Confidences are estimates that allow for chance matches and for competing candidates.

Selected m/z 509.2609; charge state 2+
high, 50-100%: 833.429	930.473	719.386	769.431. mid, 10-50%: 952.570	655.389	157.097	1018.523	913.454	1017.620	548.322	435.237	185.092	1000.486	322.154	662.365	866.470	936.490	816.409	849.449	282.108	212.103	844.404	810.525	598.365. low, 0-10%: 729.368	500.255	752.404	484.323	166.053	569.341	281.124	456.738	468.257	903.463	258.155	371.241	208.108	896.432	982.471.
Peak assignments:
a(2) 157.097
y(1) 166.053
b(2) 185.092
internal PN 212.103
y(2)-CH4SO 258.155
b(3)-H2O 281.124
b(3)-NH3 282.108
y(2) 322.154
y(3)-CH4SO 371.241
y(3) 435.237
y(4)-CH4SO 484.323
parent-H2O++ 500.255
y(4) 548.322
y(5)-CH4SO 598.365
y(6)-CH4SO 655.389
y(5) 662.365
y(6) 719.386
y(7)-CH4SO 769.431
y(7)-NH3 816.409
y(7) 833.429
y(8)-NH3 913.454
y(8) 930.473
Top candidate: SPNGNLIRM[+15.9949] [99%]
PTMs: oxidation on M9
Intensity explained: 72%
Bond coverage: 8 of 8
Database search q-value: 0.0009
Source protein: Cohesin subunit SA-1 (STAG1, Q8WVM7)
Protein's organism: Homo sapiens
Residues the ladder does not order: none

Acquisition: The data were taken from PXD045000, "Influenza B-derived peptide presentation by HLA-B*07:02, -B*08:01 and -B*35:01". Taxon: Homo sapiens. The sample: strain: C1R.B*07:02; material: B-lymphoblastoid cells; genotype: transfected with HLA-B*07:02; treatment: uninfected; extract: HLA class I peptides immunopurified with W6/32 antibody; fraction: pool 6. Enzyme: none (no digestion step). Acquired on Q Exactive.